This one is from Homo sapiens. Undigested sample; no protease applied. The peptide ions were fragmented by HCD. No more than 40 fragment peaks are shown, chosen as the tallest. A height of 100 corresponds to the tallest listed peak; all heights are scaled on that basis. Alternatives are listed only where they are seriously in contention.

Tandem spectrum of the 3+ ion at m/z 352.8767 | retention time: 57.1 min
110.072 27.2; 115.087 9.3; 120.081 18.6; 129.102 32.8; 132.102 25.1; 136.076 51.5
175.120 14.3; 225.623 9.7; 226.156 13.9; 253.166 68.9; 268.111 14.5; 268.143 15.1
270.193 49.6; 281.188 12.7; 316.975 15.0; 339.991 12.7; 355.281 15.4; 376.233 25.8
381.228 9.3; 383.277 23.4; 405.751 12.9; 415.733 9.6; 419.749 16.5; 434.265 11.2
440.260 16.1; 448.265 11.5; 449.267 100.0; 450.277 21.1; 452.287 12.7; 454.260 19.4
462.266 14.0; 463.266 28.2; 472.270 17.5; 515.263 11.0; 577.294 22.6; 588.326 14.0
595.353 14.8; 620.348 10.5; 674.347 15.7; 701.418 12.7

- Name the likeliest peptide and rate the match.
  LRLPDRSSL
Probability correct: 99%
Runners-up: none in contention

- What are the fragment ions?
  {"132.102": "y1", "253.166": "b2-NH3", "270.193": "b2", "355.281": "a3", "376.233": "b6²⁺", "383.277": "b3", "419.749": "b7²⁺", "454.260": "b8-H2O²⁺", "462.266": "y4", "463.266": "b8²⁺", "472.270": "y8²⁺", "577.294": "y5", "595.353": "b5", "674.347": "y6"}

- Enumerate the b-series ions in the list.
  b2, b3, b5, b6, b7 and b8.

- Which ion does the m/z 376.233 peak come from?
  m/z 376.233 = b6²⁺; the first 6 residues (LRLPDR), charge 2+.

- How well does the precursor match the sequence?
  Expected m/z 352.8769; deviation -0.4 ppm.

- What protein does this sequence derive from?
  Pericentrin (PCNT, O95613), residues 2509 to 2517.